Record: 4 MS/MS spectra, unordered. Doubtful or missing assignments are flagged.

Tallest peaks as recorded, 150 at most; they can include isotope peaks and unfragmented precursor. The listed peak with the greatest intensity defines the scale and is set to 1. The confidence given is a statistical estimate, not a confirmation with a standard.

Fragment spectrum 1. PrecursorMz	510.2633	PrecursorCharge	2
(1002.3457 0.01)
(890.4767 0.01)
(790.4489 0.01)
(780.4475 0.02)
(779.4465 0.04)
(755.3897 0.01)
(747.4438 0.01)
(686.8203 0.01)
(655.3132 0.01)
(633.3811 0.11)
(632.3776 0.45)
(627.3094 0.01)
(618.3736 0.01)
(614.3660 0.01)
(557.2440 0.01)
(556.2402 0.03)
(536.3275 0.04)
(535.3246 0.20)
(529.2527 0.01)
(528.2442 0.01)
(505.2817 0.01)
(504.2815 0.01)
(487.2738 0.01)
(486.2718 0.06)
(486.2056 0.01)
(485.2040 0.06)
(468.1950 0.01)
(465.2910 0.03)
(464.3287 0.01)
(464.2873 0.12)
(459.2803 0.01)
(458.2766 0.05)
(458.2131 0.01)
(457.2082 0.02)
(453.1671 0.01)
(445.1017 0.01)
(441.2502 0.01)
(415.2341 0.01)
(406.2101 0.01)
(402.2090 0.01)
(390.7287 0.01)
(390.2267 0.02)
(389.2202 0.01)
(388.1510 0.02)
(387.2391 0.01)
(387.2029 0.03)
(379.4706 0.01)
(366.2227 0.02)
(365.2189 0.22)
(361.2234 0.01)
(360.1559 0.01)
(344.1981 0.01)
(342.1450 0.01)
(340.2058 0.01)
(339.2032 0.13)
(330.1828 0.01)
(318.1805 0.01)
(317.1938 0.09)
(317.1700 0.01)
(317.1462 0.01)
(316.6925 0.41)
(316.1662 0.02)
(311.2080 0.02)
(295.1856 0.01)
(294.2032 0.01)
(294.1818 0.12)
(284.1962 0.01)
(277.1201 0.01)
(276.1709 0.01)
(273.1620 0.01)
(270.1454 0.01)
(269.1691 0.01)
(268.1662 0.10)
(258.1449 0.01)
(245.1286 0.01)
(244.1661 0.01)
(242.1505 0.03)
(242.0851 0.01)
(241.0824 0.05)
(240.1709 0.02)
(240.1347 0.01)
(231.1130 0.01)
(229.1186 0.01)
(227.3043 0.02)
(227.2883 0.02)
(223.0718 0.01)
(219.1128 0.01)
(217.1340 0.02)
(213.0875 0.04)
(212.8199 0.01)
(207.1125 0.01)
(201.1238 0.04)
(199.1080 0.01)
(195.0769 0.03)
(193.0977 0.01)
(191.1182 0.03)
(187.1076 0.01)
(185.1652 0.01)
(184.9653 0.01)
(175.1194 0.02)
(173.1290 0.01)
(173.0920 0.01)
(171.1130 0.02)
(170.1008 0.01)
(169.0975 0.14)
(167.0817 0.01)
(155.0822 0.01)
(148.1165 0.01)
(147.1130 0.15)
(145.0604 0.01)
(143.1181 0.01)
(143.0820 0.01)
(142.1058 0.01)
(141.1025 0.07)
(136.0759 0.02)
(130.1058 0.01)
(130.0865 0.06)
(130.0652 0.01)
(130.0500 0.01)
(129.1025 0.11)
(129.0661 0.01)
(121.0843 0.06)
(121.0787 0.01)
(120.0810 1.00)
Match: EE[Dehydrated]FPAVAFK
Certainty: 0.45
Next best: E[Dehydrated]EFPAVAFK - 0.45
These differ only in where the modification sits.
Precursor neutral mass: 1018.512 Da
Ions assigned under the best match: 147.1130 (y(1)), 294.1818 (y(2)), 365.2189 (y(3)), 464.2873 (y(4)), 535.3246 (y(5)), 268.1662 (y(5) 2+), 632.3776 (y(6)), 316.6925 (y(6) 2+), 779.4465 (y(7)), 390.2267 (y(7) 2+), 890.4767 (y(8)), 241.0824 (b(2)), 388.1510 (b(3)), 485.2040 (b(4)), 556.2402 (b(5)), 655.3132 (b(6)), 129.1025 (y(1)-H2O), 130.0865 (y(1)-NH3), 276.1709 (y(2)-H2O), 223.0718 (b(2)-H2O), 213.0875 (a(2)), 360.1559 (a(3)), 457.2082 (a(4)), 528.2442 (a(5)), 141.1025 (internal-PA-CO), 143.1181 (internal-AV-CO), 169.0975 (internal-PA), 171.1130 (internal-AV), 191.1182 (internal-AF-CO), 217.1340 (internal-FP-CO), 219.1128 (internal-AF), 242.1505 (internal-AVA), 245.1286 (internal-FP), 316.1662 (internal-FPA), 318.1805 (internal-VAF), 339.2032 (internal-PAVA), 389.2202 (internal-AVAF), 415.2341 (internal-FPAV), 486.2718 (internal-PAVAF), 120.0810 (imm F), 121.0843 (imm F 13C), 142.1058 (internal-PA-CO 13C), 148.1165 (y(1) 13C), 170.1008 (internal-PA 13C), 242.0851 (b(2) 13C), 295.1856 (y(2) 13C), 317.1700 (internal-FPA 13C), 317.1938 (y(6) 2+ 13C), 340.2058 (internal-PAVA 13C), 366.2227 (y(3) 13C), 390.7287 (y(7) 2+ 13C), 458.2131 (a(4) 13C), 465.2910 (y(4) 13C), 486.2056 (b(4) 13C), 487.2738 (internal-PAVAF 13C), 529.2527 (a(5) 13C), 536.3275 (y(5) 13C), 557.2440 (b(5) 13C), 633.3811 (y(6) 13C), 780.4475 (y(7) 13C)

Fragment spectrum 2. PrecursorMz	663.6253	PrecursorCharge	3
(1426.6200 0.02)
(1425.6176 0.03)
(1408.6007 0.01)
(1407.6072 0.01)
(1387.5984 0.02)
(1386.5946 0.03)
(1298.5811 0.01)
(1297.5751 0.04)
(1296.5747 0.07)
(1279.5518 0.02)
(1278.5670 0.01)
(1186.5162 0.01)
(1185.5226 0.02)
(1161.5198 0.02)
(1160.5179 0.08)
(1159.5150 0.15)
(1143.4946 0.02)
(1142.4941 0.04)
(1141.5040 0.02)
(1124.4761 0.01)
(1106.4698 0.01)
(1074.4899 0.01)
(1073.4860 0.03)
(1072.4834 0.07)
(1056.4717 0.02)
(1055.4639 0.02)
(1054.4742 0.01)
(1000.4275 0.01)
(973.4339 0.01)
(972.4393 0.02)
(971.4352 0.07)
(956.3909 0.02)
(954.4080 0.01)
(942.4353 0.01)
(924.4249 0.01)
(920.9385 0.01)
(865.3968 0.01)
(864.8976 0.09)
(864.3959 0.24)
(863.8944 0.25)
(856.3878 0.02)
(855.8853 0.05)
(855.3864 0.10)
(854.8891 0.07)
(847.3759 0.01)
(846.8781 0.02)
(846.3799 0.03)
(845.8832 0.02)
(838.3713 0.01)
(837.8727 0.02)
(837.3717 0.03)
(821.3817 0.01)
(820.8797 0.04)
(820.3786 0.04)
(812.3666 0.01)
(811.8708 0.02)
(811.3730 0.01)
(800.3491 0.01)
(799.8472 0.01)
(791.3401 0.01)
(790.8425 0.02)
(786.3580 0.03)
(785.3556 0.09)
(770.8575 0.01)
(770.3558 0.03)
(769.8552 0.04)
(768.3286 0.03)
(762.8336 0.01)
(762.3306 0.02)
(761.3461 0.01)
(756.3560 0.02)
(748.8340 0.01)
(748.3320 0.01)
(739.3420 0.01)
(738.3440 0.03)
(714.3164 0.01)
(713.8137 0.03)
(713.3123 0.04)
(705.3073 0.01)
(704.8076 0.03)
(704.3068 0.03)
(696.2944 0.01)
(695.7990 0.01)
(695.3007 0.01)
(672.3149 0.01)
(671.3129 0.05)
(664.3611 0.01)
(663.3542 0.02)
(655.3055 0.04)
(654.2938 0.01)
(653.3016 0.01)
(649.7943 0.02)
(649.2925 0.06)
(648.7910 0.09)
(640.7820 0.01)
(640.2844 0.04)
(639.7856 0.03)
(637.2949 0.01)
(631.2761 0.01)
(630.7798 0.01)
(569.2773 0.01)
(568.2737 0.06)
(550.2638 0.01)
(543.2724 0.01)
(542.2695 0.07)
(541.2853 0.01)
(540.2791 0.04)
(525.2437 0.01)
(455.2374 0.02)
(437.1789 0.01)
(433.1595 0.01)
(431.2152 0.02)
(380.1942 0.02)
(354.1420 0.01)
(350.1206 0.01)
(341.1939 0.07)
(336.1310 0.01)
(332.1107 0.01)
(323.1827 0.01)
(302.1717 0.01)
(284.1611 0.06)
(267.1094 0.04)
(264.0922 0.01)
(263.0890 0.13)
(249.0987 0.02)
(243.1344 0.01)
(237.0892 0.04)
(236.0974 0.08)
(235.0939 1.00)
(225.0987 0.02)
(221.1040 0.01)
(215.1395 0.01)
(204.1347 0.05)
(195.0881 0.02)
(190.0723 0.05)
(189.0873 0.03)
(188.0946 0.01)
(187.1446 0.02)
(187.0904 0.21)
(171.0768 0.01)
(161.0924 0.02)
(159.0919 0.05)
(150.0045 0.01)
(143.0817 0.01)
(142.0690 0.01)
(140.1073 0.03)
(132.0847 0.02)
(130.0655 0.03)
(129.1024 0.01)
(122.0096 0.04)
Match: C[Methylthio]ISTIEHSTWNESNHGK
Certainty: 0.99
Molecular formula: C82H125N25O29S2
Mass error: +1.2 ppm
Intensity explained: 79%
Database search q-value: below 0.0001
Precursor neutral mass: 1987.854 Da
Termini: one end was not made by the enzyme
Ions assigned: 204.1347 (y(2)), 341.1939 (y(3)), 455.2374 (y(4)), 542.2695 (y(5)), 671.3129 (y(6)), 785.3556 (y(7)), 971.4352 (y(8)), 1072.4834 (y(9)), 1159.5150 (y(10)), 1296.5747 (y(11)), 648.7910 (y(11) 2+), 1425.6176 (y(12)), 713.3123 (y(12) 2+), 769.8552 (y(13) 2+), 820.3786 (y(14) 2+), 863.8944 (y(15) 2+), 263.0890 (b(2)), 350.1206 (b(3)), 129.1024 (y(1)-H2O), 323.1827 (y(3)-H2O), 525.2437 (y(5)-NH3), 653.3016 (y(6)-H2O), 768.3286 (y(7)-NH3), 954.4080 (y(8)-NH3), 1054.4742 (y(9)-H2O), 1055.4639 (y(9)-NH3), 1141.5040 (y(10)-H2O), 1142.4941 (y(10)-NH3), 1278.5670 (y(11)-H2O), 1279.5518 (y(11)-NH3), 639.7856 (y(11)-H2O 2+), 1407.6072 (y(12)-H2O), 704.3068 (y(12)-H2O 2+), 761.3461 (y(13)-NH3 2+), 811.3730 (y(14)-H2O 2+), 811.8708 (y(14)-NH3 2+), 854.8891 (y(15)-H2O 2+), 855.3864 (y(15)-NH3 2+), 332.1107 (b(3)-H2O), 433.1595 (b(4)-H2O), 1000.4275 (b(9)-H2O), 122.0096 (a(1)), 235.0939 (a(2)), 161.0924 (internal-ST-CO), 171.0768 (internal-ST-H2O), 187.1446 (internal-TI-CO), 189.0873 (internal-ST), 195.0881 (internal-HG), 215.1395 (internal-TI), 225.0987 (internal-HS), 243.1344 (internal-IE), 249.0987 (internal-EH-H2O), 267.1094 (internal-EH), 284.1611 (internal-IST-H2O), 302.1717 (internal-IST), 336.1310 (internal-EHS-H2O), 354.1420 (internal-EHS), 380.1942 (internal-IEH), 431.2152 (internal-STIE), 159.0919 (imm W), 236.0974 (a(2) 13C), 264.0922 (b(2) 13C), 543.2724 (y(5) 13C), 640.2844 (y(11)-H2O 2+ 13C), 640.7820 (y(11)-H2O 2+ 13C2), 649.2925 (y(11) 2+ 13C), 649.7943 (y(11) 2+ 13C2), 672.3149 (y(6) 13C), 704.8076 (y(12)-H2O 2+ 13C), 705.3073 (y(12)-H2O 2+ 13C2), 713.8137 (y(12) 2+ 13C), 714.3164 (y(12) 2+ 13C2), 770.3558 (y(13) 2+ 13C), 770.8575 (y(13) 2+ 13C2), 786.3580 (y(7) 13C), 812.3666 (y(14)-NH3 2+ 13C), 820.8797 (y(14) 2+ 13C), 821.3817 (y(14) 2+ 13C2), 855.8853 (y(15)-NH3 2+ 13C), 856.3878 (y(15)-NH3 2+ 13C2), 864.3959 (y(15) 2+ 13C), 864.8976 (y(15) 2+ 13C2), 865.3968 (y(15) 2+ 13C3), 972.4393 (y(8) 13C), 973.4339 (y(8) 13C2), 1056.4717 (y(9)-NH3 13C), 1073.4860 (y(9) 13C), 1074.4899 (y(9) 13C2), 1143.4946 (y(10)-NH3 13C), 1160.5179 (y(10) 13C), 1161.5198 (y(10) 13C2), 1297.5751 (y(11) 13C), 1298.5811 (y(11) 13C2), 1408.6007 (y(12)-H2O 13C), 1426.6200 (y(12) 13C)

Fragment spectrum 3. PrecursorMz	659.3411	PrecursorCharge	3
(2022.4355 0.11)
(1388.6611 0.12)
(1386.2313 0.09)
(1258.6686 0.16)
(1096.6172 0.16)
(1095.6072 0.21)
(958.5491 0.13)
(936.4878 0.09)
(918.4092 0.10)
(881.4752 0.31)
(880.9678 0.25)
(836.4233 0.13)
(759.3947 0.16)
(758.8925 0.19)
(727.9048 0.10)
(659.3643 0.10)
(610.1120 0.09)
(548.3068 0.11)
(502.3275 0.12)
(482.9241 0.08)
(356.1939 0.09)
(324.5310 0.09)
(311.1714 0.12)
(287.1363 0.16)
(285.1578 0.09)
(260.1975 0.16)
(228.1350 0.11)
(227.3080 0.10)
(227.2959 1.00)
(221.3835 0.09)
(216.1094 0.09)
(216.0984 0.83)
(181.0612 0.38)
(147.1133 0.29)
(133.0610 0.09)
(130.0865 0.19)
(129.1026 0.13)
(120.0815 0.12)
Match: SQAGVQFYHDLIDELIK
Certainty: 0.99
Molecular formula: C90H138N22O28
Mass error: -1.8 ppm
Intensity explained: 58%
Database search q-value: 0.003
Precursor neutral mass: 1975.001 Da
Termini: one end was not made by the enzyme
Ions assigned: 147.1133 (y(1)), 260.1975 (y(2)), 502.3275 (y(4)), 958.5491 (y(8)), 1095.6072 (y(9)), 548.3068 (y(9) 2+), 1258.6686 (y(10)), 880.9678 (y(15) 2+), 216.0984 (b(2)), 287.1363 (b(3)), 129.1026 (y(1)-H2O), 130.0865 (y(1)-NH3), 758.8925 (y(12)-NH3 2+), 936.4878 (y(16)-NH3 2+), 228.1350 (internal-VQ), 285.1578 (internal-GVQ), 356.1939 (internal-QAGV), 120.0815 (imm F), 759.3947 (y(12)-NH3 2+ 13C), 881.4752 (y(15) 2+ 13C), 1096.6172 (y(9) 13C)

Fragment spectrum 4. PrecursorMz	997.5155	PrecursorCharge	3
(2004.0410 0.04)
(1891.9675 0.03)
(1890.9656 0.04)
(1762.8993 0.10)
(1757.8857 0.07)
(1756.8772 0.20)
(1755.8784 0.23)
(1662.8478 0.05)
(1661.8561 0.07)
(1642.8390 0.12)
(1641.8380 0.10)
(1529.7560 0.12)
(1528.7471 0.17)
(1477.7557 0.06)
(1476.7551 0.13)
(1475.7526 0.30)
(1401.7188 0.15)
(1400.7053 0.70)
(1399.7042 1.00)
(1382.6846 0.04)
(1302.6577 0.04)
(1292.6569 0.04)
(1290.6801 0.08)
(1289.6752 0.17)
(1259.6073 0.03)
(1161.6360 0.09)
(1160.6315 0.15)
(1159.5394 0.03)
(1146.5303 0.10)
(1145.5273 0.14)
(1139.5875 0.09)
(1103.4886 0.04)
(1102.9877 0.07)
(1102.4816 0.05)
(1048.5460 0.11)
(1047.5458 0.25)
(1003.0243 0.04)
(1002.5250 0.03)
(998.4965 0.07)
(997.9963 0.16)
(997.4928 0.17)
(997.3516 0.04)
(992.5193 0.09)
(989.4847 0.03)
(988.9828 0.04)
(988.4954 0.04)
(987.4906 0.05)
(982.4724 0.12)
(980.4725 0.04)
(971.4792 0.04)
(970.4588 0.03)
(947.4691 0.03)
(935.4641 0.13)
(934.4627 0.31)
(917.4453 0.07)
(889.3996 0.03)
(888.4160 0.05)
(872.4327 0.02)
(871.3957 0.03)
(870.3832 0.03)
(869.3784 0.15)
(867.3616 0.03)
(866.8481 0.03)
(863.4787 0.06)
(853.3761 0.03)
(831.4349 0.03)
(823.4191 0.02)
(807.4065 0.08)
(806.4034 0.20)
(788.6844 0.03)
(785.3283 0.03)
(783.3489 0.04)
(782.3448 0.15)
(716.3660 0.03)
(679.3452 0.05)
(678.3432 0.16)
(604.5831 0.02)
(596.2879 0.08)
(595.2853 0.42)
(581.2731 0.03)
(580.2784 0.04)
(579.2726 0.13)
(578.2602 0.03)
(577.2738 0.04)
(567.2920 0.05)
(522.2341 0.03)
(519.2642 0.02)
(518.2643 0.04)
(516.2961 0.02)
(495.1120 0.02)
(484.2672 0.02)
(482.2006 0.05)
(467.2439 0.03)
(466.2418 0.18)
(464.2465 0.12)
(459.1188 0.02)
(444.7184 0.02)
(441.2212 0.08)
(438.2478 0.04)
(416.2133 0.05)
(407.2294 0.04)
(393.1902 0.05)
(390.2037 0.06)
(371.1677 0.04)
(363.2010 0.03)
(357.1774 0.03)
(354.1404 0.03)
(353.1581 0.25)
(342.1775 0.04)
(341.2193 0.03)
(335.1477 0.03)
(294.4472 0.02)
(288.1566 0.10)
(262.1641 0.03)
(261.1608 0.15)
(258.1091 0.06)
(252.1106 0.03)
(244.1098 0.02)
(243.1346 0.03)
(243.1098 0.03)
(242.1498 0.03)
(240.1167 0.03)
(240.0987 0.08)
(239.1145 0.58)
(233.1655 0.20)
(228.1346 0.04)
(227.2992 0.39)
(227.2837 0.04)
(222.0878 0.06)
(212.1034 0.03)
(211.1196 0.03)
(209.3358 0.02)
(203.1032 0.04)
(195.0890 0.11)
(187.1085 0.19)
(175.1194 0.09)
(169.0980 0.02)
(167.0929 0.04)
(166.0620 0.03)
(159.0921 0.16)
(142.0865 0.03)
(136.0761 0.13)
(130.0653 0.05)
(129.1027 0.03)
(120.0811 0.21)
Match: FLEQQNQVLQTK[Carboxymethyl]WELLQQVDTSTR
Certainty: 0.75
Precursor neutral mass: 2989.525 Da
Ions assigned: 175.1194 (y(1)), 363.2010 (y(3)), 464.2465 (y(4)), 579.2726 (y(5)), 678.3432 (y(6)), 806.4034 (y(7)), 934.4627 (y(8)), 1047.5458 (y(9)), 1160.6315 (y(10)), 1289.6752 (y(11)), 1475.7526 (y(12)), 1661.8561 (y(13)), 831.4349 (y(13) 2+), 1762.8993 (y(14)), 1890.9656 (y(15)), 2004.0410 (y(16)), 1002.5250 (y(16) 2+), 261.1608 (b(2)), 390.2037 (b(3)), 518.2643 (b(4)), 888.4160 (b(7)), 987.4906 (b(8)), 1292.6569 (y(21)-NH3 2+), 871.3957 (b(7)-NH3), 970.4588 (b(8)-NH3), 1399.7042 (b(23)-H2O 2+), 233.1655 (a(2)), 228.1346 (internal-QV), 240.0987 (internal-EQ-H2O), 242.1498 (internal-LQ), 243.1098 (internal-QN), 243.1346 (internal-LE), 258.1091 (internal-EQ), 288.1566 (internal-TK[Carboxymethyl]), 341.2193 (internal-QVL), 342.1775 (internal-NQV), 371.1677 (internal-QQN), 416.2133 (internal-QTK[Carboxymethyl]), 120.0811 (imm F), 159.0921 (imm W), 262.1641 (b(2) 13C), 519.2642 (b(4) 13C), 580.2784 (y(5) 13C), 679.3452 (y(6) 13C), 807.4065 (y(7) 13C), 935.4641 (y(8) 13C), 988.4954 (b(8) 13C), 1003.0243 (y(16) 2+ 13C), 1048.5460 (y(9) 13C), 1161.6360 (y(10) 13C), 1290.6801 (y(11) 13C), 1476.7551 (y(12) 13C), 1477.7557 (y(12) 13C2), 1662.8478 (y(13) 13C), 1891.9675 (y(15) 13C)

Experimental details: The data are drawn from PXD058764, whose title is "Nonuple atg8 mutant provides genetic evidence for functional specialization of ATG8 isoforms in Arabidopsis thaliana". Sample: Arabidopsis thaliana. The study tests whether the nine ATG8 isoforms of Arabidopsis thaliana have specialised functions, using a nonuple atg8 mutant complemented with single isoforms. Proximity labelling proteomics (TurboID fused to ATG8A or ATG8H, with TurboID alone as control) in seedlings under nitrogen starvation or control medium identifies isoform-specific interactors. Conditions of this sample: strain: Col-0; material: seedlings, 7-day-old; extract: streptavidin pull-down of biotinylated proteins, on-bead trypsin digest. Proteins were digested with trypsin. Which instrument and fragmentation? Orbitrap Exploris 480 and HCD.